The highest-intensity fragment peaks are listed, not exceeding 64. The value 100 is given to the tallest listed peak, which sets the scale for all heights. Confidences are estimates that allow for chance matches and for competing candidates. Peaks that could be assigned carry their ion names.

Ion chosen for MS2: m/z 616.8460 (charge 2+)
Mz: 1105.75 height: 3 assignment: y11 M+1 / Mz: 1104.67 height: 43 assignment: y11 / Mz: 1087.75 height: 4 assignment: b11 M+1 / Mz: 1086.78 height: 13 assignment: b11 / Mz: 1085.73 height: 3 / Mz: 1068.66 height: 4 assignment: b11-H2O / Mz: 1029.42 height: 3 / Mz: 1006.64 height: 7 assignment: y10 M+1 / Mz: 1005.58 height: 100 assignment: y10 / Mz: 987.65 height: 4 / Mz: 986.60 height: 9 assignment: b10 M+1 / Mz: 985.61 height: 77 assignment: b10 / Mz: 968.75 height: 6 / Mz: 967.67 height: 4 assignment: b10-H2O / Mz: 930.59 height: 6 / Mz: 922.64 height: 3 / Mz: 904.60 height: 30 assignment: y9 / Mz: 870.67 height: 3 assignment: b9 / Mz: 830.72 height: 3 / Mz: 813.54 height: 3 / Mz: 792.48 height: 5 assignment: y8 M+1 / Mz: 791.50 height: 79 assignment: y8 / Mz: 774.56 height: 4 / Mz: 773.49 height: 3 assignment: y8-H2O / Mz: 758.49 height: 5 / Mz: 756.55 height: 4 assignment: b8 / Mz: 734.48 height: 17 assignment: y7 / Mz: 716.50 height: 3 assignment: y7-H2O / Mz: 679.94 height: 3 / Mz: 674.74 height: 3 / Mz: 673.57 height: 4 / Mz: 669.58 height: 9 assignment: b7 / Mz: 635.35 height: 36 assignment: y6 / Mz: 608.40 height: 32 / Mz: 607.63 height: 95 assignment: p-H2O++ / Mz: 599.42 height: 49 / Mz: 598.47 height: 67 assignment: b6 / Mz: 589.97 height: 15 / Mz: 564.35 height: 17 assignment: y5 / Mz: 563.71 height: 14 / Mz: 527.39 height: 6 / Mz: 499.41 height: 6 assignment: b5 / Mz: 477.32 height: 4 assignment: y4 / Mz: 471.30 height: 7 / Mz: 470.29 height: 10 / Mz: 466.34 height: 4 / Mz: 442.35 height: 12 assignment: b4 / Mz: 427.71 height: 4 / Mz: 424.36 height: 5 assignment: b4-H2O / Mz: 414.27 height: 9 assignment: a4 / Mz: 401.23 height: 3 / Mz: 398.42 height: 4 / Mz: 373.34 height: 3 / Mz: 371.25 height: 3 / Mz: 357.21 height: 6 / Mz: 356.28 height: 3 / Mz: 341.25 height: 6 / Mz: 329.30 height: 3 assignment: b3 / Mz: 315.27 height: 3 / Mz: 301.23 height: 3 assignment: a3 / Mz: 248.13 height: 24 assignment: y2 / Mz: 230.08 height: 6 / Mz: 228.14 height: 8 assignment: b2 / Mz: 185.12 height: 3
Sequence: KVTIGVASNDTK
Reliability: almost certain, 99%
Modifications: none
Monoisotopic mass: 1231.6772 Da
Error: +0.2 ppm
Protein's organism: Staphylococcus aureus
Stretches of unproven order: none

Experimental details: Species: Staphylococcus aureus subsp. aureus str. Newman. Experimental condition: strain: Newman; material: cells; medium: chemically defined medium without methionine; treatment: methionine addition after methionine deprivation; dose: 10 mM methionine. The enzyme used for digestion was trypsin. Low-resolution MS/MS; allow 0.5 m/z on fragment masses.